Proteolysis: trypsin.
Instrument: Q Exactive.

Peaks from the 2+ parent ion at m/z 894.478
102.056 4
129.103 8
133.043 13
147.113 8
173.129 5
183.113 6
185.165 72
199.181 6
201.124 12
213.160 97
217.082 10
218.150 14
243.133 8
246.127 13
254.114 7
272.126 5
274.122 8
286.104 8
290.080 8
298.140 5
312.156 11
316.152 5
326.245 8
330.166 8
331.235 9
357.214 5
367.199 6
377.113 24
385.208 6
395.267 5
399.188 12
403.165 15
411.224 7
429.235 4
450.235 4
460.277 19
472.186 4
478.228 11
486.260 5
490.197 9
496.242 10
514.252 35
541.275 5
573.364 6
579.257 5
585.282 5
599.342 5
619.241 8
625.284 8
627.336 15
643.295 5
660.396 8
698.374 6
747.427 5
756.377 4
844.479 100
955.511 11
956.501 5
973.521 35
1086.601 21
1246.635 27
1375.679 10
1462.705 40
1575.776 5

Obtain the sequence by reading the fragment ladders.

Precursor record: m/z 894.478 | charge 2+ | neutral mass 1786.941 Da.

From a start of water plus a proton (19.018), the y ions read from the C-terminal end:
y1 147.113: +128.095 = K
y2 218.150: +71.037 = A
y3 331.235: +113.085 = L/I
y4 460.277: +129.042 = E
y5 573.364: +113.087 = L/I
y6 660.396: +87.032 = S
y7 747.427: +87.031 = S
y8 844.479: +97.052 = P
y9 973.521: +129.042 = E
y10 1086.601: +113.080 = L/I
y11 1246.635: +160.034 = C(+57.02)
y12 1375.679: +129.044 = E
y13 1462.705: +87.026 = S
Between the last y ion and the whole peptide (MH+): 325.24 = an unresolved gap

Starting from a proton (1.007), the b series reads from the N-terminus:
b2 213.160: +212.153 = a gap that fits L/I + V (order open)
b3 326.245: +113.085 = L/I

These singly charged ions give only part of the sequence: [212.153 Da]LSEC(cam)LEPSSLELAK. Any L could be I.

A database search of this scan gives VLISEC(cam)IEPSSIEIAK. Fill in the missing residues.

212.153 Da is VL, whose residues add up to 212.152.
The whole peptide comes to 1786.939 Da, against 1786.941 measured.

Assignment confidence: high
Labelled peaks: 844.479 y(8)+, 213.160 b(2)+, 185.165 a(2)+, 1462.705 y(13)+, 973.521 y(9)+, 514.252 int PSSIE, 1246.635 y(11)+, 377.113 int SEC(cam), 1086.601 y(10)+, 460.277 y(4)+, 627.336 int PSSIEI, 403.165 int EC(cam)I, 218.150 y(2)+, 133.043 Imm-C(cam), 246.127 int C(cam)I-CO, 201.124 y(2)-NH3+, 312.156 int ISE-H2O, 955.511 y(9)-H2O+, 1375.679 y(12)+, 217.082 int SE, 490.197 int ISEC(cam), 331.235 y(3)+, 274.122 int C(cam)I, 660.396 y(6)+, 147.113 y(1)+, 243.133 int IE, 326.245 b(3)+, 129.103 y(1)-H2O+, 290.080 int EC(cam), 330.166 int ISE, 254.114 int PSS-H2O, 385.208 int PSSI, 573.364 y(5)+, 272.126 int PSS, 956.501 y(9)-NH3+, 747.427 y(7)+, 395.267 b(4)-H2O+, 102.056 Imm-E